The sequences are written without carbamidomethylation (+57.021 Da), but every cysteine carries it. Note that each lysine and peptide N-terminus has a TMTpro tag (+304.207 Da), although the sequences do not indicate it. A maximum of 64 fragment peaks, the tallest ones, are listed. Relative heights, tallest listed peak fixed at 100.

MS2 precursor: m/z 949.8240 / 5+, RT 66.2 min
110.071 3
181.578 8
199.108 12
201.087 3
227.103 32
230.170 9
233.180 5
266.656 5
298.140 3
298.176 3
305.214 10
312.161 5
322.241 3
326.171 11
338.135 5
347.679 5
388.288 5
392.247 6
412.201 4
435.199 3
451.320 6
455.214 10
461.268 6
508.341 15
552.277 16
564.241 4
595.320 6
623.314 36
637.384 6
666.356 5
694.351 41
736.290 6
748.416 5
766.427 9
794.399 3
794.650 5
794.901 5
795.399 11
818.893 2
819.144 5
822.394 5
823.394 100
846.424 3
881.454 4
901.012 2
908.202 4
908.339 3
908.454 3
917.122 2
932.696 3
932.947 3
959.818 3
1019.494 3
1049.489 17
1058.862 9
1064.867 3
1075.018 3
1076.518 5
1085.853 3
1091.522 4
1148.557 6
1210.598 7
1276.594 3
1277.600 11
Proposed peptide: SCAAEPEVEPEAHEGDGDKKGS(ph)AEGS(ph)S(ph)DEEGK, probability 70%; else something else, probability 30%
Explained peaks: 823.394 b5; 694.351 b4; 623.314 b3; 227.103 internal EP; 1049.489 b7; 552.277 b2; 508.341 y2; 199.108 internal EP-28; 1277.600 b9; 326.171 internal PEV; 795.399 a5; 455.214 internal EPEV; 305.214 tag ion; 766.427 y4; 637.384 y3; 1148.557 b8; 392.247 b1; 451.320 y1; 595.320 a3; 748.416 y4-18; 666.356 a4; 881.454 y5; 564.241 internal PEAHE; 298.140 internal AEP; 201.087 internal AE; 110.071 immonium H; 435.199 internal PEAH

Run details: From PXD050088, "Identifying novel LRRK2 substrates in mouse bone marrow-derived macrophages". Sample from Mus musculus. Cells lysed in urea buffer, reduced, alkylated, digested with LysC and trypsin, TMTpro 16-plex labelled and pooled. Phosphopeptides enriched by sequential metal oxide affinity chromatography (SMOAC), basic reversed-phase fractionated, analysed on an Orbitrap Eclipse with HCD MS2 or SPS MS3. Conditions of this sample: material: bone marrow-derived macrophages. Proteins were digested with trypsin. The fragmentation method was HCD, and the measurements were made on Orbitrap Eclipse.